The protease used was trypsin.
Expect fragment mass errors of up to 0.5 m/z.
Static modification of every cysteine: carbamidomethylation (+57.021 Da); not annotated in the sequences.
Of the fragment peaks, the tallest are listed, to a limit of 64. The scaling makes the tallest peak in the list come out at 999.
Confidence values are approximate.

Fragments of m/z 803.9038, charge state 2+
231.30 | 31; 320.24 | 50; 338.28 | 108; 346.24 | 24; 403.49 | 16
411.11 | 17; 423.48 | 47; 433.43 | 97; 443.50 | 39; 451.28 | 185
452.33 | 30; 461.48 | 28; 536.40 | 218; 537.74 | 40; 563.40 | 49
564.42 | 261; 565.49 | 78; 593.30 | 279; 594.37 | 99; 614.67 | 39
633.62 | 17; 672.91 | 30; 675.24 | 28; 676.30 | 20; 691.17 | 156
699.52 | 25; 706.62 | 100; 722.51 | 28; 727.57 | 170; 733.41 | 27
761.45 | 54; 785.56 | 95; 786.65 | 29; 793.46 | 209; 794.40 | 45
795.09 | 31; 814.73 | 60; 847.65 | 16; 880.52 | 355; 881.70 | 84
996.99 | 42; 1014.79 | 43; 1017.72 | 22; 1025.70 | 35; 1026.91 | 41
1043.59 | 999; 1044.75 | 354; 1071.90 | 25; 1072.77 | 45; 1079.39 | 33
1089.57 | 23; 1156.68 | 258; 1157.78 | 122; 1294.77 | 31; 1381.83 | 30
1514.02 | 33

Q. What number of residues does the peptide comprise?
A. It has 14 residues.

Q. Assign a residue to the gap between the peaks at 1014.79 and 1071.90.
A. Delta = 57.11; match: glycine (G) (residue mass 57.02).

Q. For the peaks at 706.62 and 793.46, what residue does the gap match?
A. With a residue mass of 87.03, serine (S) matches the gap of 86.84.

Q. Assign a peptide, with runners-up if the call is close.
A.
1) ILSHIYSSLGCNSR | secure

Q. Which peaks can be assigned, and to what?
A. 593.30 (y5), 706.62 (y6), 793.46 (y7), 880.52 (y8), 1043.59 (y9), 1156.68 (y10), 691.17 (y12++), 451.28 (b4), 564.42 (b5), 727.57 (b6), 814.73 (b7), 1014.79 (b9), 1071.90 (b10), 1025.70 (y9-H2O), 433.43 (b4-H2O), 423.48 (a4), 699.52 (a6), 536.40 (y4 or a5), 795.09 (prec-H2O++), 452.33 (b4 isotope), 565.49 (b5 isotope), 594.37 (y5 isotope), 794.40 (y7 isotope), 881.70 (y8 isotope), 1044.75 (y9 isotope), 1157.78 (y10 isotope)

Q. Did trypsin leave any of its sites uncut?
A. No.

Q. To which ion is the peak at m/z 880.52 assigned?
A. Assignment for m/z 880.52: y8, i.e. the last 8 residues (SSLGCNSR), charge 1+.

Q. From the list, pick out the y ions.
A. y5, y6, y7, y8, y9, y10 and y12.